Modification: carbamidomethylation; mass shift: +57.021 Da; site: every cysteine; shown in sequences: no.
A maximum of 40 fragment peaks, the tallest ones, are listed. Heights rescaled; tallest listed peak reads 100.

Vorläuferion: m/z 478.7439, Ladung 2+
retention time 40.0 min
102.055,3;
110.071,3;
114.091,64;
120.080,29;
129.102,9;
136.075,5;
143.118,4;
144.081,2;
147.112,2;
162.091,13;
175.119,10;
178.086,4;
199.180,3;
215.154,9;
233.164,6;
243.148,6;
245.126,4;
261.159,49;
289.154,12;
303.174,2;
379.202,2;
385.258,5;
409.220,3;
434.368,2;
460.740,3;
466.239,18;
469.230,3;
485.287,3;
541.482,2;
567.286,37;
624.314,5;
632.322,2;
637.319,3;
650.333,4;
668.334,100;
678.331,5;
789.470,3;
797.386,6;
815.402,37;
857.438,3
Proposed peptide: [+42.0106]-VFTTGFSR
Confidence in the match: confident, 99%
Elemental formula: C44H65N11O13; Theoretical neutral mass: 955.4763 Da; Explained intensity: 76%; Bonds covered: 6 of 7; Order not fixed by the main ion series: F6-S7
Peak labels: 114.09 (a1+), 120.08 (immonium F), 175.12 (y1+), 245.13 (y2-NH3+), 261.16 (a2+), 289.15 (b2+), 409.22 (y3+), 466.24 (y4+), 567.29 (y5+), 668.33 (y6+), 797.39 (y7-H2O+), 815.40 (y7+)

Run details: Material from Homo sapiens was analysed. Fragmented using HCD.